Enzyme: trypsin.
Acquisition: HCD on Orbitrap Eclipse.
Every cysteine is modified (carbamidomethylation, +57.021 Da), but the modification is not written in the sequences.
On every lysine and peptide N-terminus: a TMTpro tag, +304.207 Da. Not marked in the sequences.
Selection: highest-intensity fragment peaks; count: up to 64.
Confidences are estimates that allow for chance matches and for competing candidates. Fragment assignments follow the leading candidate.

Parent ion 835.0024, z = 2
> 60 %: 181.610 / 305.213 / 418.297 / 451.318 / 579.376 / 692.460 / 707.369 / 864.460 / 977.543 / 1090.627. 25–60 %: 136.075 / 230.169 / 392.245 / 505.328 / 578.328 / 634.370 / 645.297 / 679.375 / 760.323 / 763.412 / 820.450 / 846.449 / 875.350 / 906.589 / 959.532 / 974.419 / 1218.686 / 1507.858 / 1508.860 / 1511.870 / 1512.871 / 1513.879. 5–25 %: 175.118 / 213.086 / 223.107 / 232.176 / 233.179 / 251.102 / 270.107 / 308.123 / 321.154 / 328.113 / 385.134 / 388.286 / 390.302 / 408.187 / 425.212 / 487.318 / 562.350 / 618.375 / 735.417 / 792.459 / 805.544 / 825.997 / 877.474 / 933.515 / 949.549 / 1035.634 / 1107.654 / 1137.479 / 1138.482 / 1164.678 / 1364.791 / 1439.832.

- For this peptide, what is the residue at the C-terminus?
  Residue: lysine (K).

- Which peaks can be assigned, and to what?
  whole tag (305.213); b1 (392.245); y1 (451.318); b2-H2O (487.318); b2 (505.328); y2-NH3 (562.350); y2 (579.376); b3 (634.370); y3 (692.460); a4 (735.417); b4 (763.412); y4 (805.544); parent-H2O^2+ (825.997); b5-H2O (846.449); b5 (864.460); y5 (906.589); a6 (949.549); b6-H2O (959.532); b6 (977.543); y6 (1035.634); b7 (1090.627); y7 (1164.678); b8 (1218.686)

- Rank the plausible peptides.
  SLEETIIQK
Est. probability: 0.99

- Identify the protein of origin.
  Golgi-specific brefeldin A-resistance guanine nucleotide exchange factor 1 (GBF1, Q92538), residues 946 to 954.

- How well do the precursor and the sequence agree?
  With a calculated m/z of 835.0050, the error comes to -3.1 ppm.

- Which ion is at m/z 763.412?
  m/z 763.412 is assigned as b4, that is, the first 4 residues (SLEE), charge 1+.

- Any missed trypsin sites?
  It has none.